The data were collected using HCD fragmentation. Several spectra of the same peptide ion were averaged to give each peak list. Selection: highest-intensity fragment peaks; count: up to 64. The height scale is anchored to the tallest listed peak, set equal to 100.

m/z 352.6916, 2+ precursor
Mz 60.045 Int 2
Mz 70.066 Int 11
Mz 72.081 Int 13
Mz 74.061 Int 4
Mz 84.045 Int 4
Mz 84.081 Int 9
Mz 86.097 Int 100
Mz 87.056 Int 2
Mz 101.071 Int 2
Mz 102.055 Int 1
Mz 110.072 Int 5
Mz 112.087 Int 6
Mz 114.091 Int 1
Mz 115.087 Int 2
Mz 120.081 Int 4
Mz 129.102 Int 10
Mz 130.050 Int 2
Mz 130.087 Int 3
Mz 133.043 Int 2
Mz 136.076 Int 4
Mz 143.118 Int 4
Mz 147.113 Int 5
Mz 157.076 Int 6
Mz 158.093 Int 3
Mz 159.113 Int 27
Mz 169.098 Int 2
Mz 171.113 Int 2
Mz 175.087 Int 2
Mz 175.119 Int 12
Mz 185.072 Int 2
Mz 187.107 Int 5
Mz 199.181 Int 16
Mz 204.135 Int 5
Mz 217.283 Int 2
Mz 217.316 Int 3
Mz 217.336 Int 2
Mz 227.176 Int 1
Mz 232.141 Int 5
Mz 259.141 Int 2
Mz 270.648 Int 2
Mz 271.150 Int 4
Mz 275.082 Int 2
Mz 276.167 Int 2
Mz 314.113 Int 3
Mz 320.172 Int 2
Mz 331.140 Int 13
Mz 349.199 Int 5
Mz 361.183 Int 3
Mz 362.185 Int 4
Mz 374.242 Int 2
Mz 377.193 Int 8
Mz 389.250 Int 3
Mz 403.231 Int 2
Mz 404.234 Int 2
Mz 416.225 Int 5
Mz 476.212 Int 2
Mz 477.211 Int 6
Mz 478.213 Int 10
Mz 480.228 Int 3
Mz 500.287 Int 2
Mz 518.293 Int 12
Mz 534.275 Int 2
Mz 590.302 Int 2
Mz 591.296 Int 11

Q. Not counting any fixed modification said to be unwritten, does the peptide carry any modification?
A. Yes, the following: carbamidomethylation on C3.

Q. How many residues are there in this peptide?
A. 7 residues in total.

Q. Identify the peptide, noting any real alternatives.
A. LGC(+57.02)GLGK - 99%

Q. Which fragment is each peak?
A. 84.081 [imm. K-NH3], 86.097 [imm. L/I], 129.102 [y1-H2O], 130.087 [y1-NH3], 133.043 [imm. C(cam)], 143.118 [a2], 147.113 [y1], 171.113 [b2], 187.107 [y2-NH3], 204.135 [y2], 275.082 [int GC(+57.02)G], 331.140 [b3], 374.242 [y4], 534.275 [y5], 591.296 [y6]

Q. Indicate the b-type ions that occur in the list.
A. b2 and b3.